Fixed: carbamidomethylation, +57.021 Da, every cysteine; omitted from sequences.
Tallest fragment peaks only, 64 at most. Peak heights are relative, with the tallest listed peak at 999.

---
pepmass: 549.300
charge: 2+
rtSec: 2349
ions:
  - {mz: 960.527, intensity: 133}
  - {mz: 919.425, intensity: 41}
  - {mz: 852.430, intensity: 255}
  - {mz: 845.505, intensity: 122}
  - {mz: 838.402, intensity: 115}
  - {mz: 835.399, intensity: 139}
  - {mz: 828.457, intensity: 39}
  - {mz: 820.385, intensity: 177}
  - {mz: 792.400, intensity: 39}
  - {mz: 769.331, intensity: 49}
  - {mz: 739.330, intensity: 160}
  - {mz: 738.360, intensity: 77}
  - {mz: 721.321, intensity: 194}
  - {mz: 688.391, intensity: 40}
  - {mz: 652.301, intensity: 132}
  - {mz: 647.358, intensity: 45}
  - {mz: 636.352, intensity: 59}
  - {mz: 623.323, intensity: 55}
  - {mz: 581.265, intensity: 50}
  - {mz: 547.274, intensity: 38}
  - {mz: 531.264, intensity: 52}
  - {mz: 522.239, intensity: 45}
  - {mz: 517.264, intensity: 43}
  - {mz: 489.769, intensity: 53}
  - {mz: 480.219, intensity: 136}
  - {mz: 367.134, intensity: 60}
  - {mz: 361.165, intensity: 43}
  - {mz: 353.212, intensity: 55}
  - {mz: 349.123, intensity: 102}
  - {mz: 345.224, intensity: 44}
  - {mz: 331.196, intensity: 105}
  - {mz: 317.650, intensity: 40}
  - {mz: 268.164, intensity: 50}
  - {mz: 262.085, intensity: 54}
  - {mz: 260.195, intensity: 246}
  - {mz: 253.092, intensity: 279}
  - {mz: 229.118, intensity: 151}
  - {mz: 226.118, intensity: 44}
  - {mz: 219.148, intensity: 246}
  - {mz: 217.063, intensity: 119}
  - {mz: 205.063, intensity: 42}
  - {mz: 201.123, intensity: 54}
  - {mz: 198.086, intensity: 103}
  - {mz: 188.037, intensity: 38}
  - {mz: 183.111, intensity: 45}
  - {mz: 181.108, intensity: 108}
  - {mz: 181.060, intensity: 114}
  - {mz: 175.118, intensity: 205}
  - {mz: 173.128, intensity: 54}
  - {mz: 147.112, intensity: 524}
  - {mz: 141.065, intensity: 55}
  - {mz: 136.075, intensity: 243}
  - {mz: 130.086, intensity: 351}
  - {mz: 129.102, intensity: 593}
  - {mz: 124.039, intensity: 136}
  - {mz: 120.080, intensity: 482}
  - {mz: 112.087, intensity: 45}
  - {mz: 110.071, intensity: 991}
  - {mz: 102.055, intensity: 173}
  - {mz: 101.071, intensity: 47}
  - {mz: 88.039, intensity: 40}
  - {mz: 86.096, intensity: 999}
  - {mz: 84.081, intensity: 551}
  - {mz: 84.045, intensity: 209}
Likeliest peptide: HDNLTASVIK
Match probability: 99%
Alternative assignments: -
Mods: none; Formula: C47H80N14O16; Intensity explained: 60%; Protein's organism: Mytilus edulis
Fragment assignments: 84.081 (Imm-K-NH3), 86.096 (Imm-L/I), 88.039 (Imm-D), 110.071 (Imm-H), 129.102 (y1-H2O), 130.086 (y1-NH3), 147.112 (y1), 253.092 (b2), 260.195 (y2), 317.650 (b6-H2O(2+)), 349.123 (b3-H2O), 361.165 (b7-H2O(2+)), 367.134 (b3), 480.219 (b4), 581.265 (b5), 652.301 (b6), 721.321 (b7-H2O), 739.330 (b7), 820.385 (b8-H2O), 838.402 (b8), 845.505 (y8), 960.527 (y9)

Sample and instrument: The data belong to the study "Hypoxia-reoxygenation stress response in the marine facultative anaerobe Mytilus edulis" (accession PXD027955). The biological source of the sample is Mytilus edulis. The sample: material: digestive gland mitochondria; extract: phosphoprotein enrichment; treatment: normoxic control. enzyme=trypsin. Data were collected on Q Exactive.